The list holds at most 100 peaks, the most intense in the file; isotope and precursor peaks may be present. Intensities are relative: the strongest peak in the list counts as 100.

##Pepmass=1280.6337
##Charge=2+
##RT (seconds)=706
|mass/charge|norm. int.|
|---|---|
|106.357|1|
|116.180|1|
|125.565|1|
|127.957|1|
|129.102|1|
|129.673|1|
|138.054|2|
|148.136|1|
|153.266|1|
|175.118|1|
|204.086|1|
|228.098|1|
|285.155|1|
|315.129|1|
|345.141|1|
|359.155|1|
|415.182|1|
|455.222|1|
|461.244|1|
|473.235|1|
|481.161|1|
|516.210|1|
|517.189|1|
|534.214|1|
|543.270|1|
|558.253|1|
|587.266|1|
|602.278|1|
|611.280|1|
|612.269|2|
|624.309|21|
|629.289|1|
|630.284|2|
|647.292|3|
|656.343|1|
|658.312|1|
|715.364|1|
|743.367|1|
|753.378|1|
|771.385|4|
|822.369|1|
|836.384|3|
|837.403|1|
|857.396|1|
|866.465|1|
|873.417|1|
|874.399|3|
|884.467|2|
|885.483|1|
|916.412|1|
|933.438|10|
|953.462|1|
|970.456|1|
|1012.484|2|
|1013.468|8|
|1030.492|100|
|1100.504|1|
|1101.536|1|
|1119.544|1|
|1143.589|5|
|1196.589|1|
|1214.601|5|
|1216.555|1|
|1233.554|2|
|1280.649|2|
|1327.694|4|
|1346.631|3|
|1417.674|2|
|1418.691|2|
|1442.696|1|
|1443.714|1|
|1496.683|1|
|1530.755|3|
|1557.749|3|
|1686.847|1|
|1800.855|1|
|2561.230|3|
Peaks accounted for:
| m/z | ion |
|---|---|
| 175.12 | y1 |
| 285.16 | internal GNL |
| 345.14 | b4-H2O |
| 359.16 | internal DKD |
| 415.18 | internal DDLA |
| 461.24 | y5 |
| 517.19 | b6-NH3 |
| 534.21 | b6 |
| 624.31 | y6 |
| 629.29 | b7-H2O |
| 647.29 | b7 |
| 836.38 | y8 |
| 857.40 | b9-H2O |
| 916.41 | y9-NH3 |
| 933.44 | y9 |
| 1012.48 | y10-H2O |
| 1013.47 | y10-NH3 |
| 1030.49 | y10 |
| 1100.50 | b11-H2O |
| 1196.59 | y12-H2O |
| 1214.60 | y12 |
| 1233.55 | b12 |
| 1327.69 | y13 |
| 1346.63 | b13 |
| 1417.67 | b14 |
| 1530.76 | b15 |
| 1557.75 | y15 |
| 1800.86 | y17 |
Interpretation: SSSTGNLLDKDDLAIPPPDYGAASR, probable
Elemental formula: C109H174N30O41
Calculated monoisotopic mass: 2559.2453 Da
Explained intensity: 76%
Backbone bonds with an ion: 13 of 24
Order taken from the database: S1-N6, D9-K10, P18-D19, G21-S24

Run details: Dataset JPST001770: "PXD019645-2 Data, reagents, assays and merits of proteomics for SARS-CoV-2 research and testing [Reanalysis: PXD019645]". Digested with trypsin. Acquired on Orbitrap Fusion Lumos.